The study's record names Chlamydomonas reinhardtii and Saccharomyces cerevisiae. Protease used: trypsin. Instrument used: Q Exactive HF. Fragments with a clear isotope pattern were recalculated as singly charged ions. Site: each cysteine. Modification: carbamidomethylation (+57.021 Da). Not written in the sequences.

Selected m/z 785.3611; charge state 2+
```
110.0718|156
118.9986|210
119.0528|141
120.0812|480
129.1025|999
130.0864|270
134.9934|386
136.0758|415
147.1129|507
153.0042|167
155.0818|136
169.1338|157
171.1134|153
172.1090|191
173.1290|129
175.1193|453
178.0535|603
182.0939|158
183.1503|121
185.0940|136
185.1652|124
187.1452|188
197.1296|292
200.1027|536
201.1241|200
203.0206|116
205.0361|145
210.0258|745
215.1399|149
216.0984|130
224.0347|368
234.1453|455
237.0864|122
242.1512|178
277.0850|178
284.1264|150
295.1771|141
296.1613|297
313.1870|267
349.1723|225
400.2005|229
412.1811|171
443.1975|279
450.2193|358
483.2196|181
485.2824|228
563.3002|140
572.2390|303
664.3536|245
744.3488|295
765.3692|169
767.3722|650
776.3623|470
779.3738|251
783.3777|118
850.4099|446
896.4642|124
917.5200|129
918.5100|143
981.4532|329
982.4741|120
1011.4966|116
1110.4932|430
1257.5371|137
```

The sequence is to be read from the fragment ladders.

Neutral precursor mass: 1568.708 Da, from m/z 785.3611 at charge 2+.

y series, C-terminal residue first, counted from water plus a proton (19.018):
y1 147.1129: +128.0951 = K
y2 234.1453: +87.0324 = S
y3 349.1723: +115.0270 = D
y4 450.2193: +101.0470 = T
y5 563.3002: +113.0809 = L/I
y6 664.3536: +101.0534 = T
y7 779.3738: +115.0202 = D
y8 850.4099: +71.0361 = A
y9 981.4532: +131.0433 = M
y10 1110.4932: +129.0400 = E
y11 1257.5371: +147.0439 = M(+15.99)
From the last y ion to the intact peptide (MH+): 312.18 = an unresolved gap

Reading the b ions from the N-terminus, with a proton (1.007) as the start:
b2 200.1027: +199.0954 = a gap, perhaps A + Q
b3 313.1870: +113.0843 = L/I

Partial sequence: [199.0954]LM(ox)EMADTLTDSK. L stands for leucine or isoleucine, which have the same mass.

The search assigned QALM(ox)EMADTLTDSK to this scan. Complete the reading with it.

199.0954 = QA (calculated 199.096)
Peptide mass: 1568.706 Da (calculated).

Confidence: high, 99%
Peak identities: 129.1025 y1-18, 130.0864 y1-17, 147.1129 y1, 172.1090 a2, 182.0939 b2-18, 200.1027 b2, 234.1453 y2, 295.1771 b3-18, 296.1613 b3-17, 313.1870 b3, 349.1723 y3, 443.1975 b4-17, 450.2193 y4, 563.3002 y5, 572.2390 b5-17, 664.3536 y6, 776.3623 p-18(2+), 779.3738 y7, 850.4099 y8, 981.4532 y9, 1110.4932 y10, 1257.5371 y11